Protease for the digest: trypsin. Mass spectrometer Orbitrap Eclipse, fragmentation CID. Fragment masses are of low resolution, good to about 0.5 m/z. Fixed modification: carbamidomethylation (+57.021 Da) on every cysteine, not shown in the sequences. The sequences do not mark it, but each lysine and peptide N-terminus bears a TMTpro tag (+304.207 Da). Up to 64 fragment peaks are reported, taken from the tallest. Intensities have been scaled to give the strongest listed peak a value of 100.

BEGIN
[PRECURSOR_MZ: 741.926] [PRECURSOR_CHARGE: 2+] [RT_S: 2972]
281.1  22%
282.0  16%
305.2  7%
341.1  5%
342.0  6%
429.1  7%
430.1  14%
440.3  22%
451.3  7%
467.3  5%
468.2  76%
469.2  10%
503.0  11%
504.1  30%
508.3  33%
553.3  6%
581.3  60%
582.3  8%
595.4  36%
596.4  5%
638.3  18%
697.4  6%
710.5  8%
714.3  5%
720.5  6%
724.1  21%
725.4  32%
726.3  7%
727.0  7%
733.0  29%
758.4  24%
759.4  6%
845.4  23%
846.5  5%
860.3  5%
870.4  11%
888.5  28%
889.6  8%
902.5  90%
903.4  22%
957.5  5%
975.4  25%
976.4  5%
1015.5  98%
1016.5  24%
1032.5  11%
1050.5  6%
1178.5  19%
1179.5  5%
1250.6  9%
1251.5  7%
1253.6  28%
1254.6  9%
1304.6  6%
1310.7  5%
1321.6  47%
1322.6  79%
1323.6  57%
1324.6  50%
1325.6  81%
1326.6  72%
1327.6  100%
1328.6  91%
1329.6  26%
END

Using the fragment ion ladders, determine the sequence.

The precursor sits at m/z 741.926 with charge 2+, so the neutral mass is 1481.837 Da.

y series from the C-terminal end, starting value H2O + H+ (19.018):
y1 451.3: +432.3 = K(+304.21)
y2 508.3: +57.0 = G
y3 595.4: +87.1 = S
y4 758.4: +163.0 = Y
y5 845.4: +87.0 = S
y6 902.5: +57.1 = G
y7 1015.5: +113.0 = L/I
Last y ion to whole peptide (MH+): 467.3 = Y with the terminal +304.21

From the N-terminus, the b series, with one proton (1.007) as its origin:
b1 468.2: +467.2 = Y with the terminal +304.21
b2 581.3: +113.1 = L/I
b3 638.3: +57.0 = G
b4 725.4: +87.1 = S
b5 888.5: +163.1 = Y
b6 975.4: +86.9 = S
b7 1032.5: +57.1 = G
From the last b ion up to MH+ less water: 432.3 = K(+304.21)

The match is the peptide YLGSYSGK. Its calculated mass is 1481.838 Da. These steps cannot tell L from I.

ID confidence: secure, 99%
Ion assignments:
- 1015.5: y7
- 902.5: y6
- 468.2: b1
- 581.3: b2
- 595.4: y3
- 508.3: y2
- 725.4: b4
- 733.0: prec-H2O 2+
- 888.5: b5
- 975.4: b6
- 1016.5: y7 M+1
- 758.4: y4
- 845.4: y5
- 440.3: a1
- 903.4: y6 M+1
- 638.3: b3
- 1032.5: b7
- 870.4: b5-H2O
- 469.2: b1 M+1
- 582.3: b2 M+1
- 889.6: b5 M+1
- 451.3: y1
- 726.3: b4 M+1
- 759.4: y4 M+1
- 553.3: a2
- 697.4: a4
- 596.4: y3 M+1
- 976.4: b6 M+1
- 957.5: b6-H2O
- 846.5: y5 M+1